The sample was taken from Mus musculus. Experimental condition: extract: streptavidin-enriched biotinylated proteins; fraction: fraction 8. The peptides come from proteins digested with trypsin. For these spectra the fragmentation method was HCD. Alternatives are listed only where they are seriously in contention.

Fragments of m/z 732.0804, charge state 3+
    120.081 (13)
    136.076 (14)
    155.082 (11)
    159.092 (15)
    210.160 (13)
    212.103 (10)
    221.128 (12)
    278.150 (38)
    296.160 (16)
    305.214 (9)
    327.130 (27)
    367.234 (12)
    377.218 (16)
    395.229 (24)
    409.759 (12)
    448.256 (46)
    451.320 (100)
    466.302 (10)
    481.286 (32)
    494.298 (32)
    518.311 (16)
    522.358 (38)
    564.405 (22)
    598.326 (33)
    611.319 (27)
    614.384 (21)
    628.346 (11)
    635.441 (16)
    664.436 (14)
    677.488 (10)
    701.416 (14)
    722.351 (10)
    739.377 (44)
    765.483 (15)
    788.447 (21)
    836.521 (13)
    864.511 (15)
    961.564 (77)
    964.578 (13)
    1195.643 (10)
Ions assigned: 120.081: imm. F, 136.076: imm. Y, 305.214: intact tag, 451.320: y1+, 614.384: y2+, 664.436: b3+, 701.416: y3+, 765.483: b4+, 788.447: y4+, 836.521: b5+, 964.578: b6+
Candidate peptides: {"(tmtpro)-VFLTAQAEELSSYK(tmtpro)": 0.99}
Modifications: a TMTpro tag on the N-terminus and a TMTpro tag on K14
Formula: C88[13C]14H162N18[15N]4O30
Monoisotopic mass: 2193.2178 Da
Source protein: Sorting nexin-7 (Snx7, Q9CY18)
Location: 142-155
Species: Mus musculus
Measured neutral mass: 2193.219 Da
Order taken from the database: V1-L3, A7-L10